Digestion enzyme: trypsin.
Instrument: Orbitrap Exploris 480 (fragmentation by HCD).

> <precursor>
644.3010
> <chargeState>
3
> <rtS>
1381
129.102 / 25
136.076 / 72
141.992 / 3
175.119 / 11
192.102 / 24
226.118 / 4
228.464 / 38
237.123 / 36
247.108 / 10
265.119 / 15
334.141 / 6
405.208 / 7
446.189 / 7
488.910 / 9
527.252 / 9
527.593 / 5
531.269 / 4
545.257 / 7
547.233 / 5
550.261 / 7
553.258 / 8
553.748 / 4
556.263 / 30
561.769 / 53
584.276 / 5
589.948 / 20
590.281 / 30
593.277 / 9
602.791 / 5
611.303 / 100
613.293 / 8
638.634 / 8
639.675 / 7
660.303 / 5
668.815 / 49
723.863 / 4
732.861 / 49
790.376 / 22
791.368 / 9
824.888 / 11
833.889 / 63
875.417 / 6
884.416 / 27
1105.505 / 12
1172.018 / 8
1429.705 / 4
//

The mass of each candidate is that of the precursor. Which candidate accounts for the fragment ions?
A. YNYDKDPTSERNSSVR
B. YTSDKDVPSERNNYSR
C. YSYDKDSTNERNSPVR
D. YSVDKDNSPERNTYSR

B = YTSDKDVPSERNNYSR.

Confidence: almost certain, 99%
Peak labels:
611.303 → y10^2
136.076 → Imm-Y
833.889 → y14^2
561.769 → y9^2
732.861 → y12^2
668.815 → y11^2
237.123 → a2
556.263 → y14^3
590.281 → y15^3 isotope
884.416 → y15^2
790.376 → y13^2
589.948 → y15^3
265.119 → b2
1105.505 → y9-NH3
824.888 → y14-H2O^2
175.119 → y1
247.108 → b2-H2O
527.252 → y13^3
553.258 → y9-NH3^2
405.208 → y6^2
446.189 → internal SDKD
334.141 → b3-H2O
875.417 → y15-H2O^2
602.791 → y10-NH3^2
584.276 → internal PSERN
660.303 → y11-NH3^2
723.863 → y12-H2O^2